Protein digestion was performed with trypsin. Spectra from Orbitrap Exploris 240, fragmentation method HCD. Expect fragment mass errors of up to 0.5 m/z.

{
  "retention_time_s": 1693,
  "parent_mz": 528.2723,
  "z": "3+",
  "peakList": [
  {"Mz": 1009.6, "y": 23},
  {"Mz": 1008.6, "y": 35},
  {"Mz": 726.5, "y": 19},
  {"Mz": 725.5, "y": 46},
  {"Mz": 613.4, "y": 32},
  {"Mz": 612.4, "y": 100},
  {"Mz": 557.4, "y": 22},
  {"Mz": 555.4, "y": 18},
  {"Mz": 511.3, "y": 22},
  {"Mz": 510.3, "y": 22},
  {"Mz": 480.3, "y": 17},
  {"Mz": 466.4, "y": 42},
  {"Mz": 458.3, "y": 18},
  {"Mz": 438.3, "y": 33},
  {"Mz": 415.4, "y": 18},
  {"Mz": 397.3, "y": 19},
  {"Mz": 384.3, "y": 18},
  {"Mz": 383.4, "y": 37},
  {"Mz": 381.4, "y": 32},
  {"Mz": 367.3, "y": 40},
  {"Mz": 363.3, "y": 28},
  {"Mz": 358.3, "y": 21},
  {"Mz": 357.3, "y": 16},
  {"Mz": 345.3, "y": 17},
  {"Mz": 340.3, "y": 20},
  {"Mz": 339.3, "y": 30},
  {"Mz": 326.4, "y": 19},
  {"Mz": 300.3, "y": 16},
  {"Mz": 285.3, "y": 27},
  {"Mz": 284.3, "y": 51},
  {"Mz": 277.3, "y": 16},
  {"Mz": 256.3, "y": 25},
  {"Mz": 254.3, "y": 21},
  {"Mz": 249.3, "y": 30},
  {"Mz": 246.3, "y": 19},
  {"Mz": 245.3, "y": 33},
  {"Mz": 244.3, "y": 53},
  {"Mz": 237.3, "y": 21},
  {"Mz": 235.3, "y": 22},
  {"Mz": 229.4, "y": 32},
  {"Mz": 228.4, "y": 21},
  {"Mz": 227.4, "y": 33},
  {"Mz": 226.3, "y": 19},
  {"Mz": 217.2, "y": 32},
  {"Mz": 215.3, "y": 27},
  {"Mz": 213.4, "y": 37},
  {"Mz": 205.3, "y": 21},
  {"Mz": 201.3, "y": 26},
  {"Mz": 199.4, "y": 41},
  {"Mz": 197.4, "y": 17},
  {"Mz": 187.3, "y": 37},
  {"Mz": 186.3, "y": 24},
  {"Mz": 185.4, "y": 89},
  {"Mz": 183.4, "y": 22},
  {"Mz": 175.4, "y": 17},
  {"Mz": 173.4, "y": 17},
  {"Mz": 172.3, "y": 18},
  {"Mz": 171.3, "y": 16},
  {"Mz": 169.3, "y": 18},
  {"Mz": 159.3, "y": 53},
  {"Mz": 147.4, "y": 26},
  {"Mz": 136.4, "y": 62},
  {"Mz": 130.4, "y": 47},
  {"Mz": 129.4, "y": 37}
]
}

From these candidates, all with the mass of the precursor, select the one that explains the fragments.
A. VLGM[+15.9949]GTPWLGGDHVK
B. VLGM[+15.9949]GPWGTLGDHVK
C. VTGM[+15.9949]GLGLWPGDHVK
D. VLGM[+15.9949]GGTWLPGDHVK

VLGM[+15.9949]GTPWLGGDHVK, labeled A. Ion types: b and y; matched: 10 for A, 6 for B, 8 for C and 7 for D.

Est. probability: 99%
Fragment ions: 159.3 [imm(W)] | 185.4 [a2] | 213.4 [b2] | 246.3 [y2] | 363.3 [y7++] | 383.4 [y3] | 480.3 [y4-H2O] | 555.4 [y5] | 557.4 [b6-H2O] | 612.4 [y6] | 613.4 [y6 isotope] | 725.5 [y7] | 726.5 [y7 isotope] | 1008.6 [y9] | 1009.6 [y9 isotope]